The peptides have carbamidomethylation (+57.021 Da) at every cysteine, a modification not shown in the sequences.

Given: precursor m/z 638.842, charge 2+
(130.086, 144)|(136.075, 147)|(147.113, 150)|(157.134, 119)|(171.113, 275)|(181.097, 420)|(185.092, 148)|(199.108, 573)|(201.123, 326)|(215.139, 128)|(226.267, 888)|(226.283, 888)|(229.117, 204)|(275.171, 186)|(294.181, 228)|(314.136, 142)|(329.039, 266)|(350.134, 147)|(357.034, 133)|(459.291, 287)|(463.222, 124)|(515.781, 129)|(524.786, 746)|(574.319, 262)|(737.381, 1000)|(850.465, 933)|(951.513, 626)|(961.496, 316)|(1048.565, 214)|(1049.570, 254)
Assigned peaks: 147.113 [y1], 275.171 [y2], 459.291 [y4], 574.319 [y5], 737.381 [y6], 850.465 [y7], 951.513 [y8], 1048.565 [y9], 524.786 [y9++], 229.117 [b2], 130.086 [y1-NH3], 515.781 [y9-H2O++], 201.123 [a2], 171.113 [int(PT-CO)], 181.097 [int(PT-H2O)], 199.108 [int(PT)], 215.139 [int(TI)], 314.136 [int(DPT)], 350.134 [int(YDA)], 136.075 [imm(Y)], 1049.570 [y9 iso1]
Best candidate: LDPTIYDALQK
Confidence: 99%
Modifications: none; Formula: C58H93N13O19; Calculated mass: 1275.6711 Da; Explained intensity: 70%; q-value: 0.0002; Source protein: RuvB-like helicase (CHLRE_09g414050v5, A8J4W8); Protein positions: 172-182; Precursor neutral mass: 1275.669 Da

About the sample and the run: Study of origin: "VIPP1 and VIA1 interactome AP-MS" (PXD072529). Species listed for the study: Synechocystis sp. PCC 6803 and Chlamydomonas reinhardtii. Digestion of the proteins employed trypsin. Fragmented by HCD.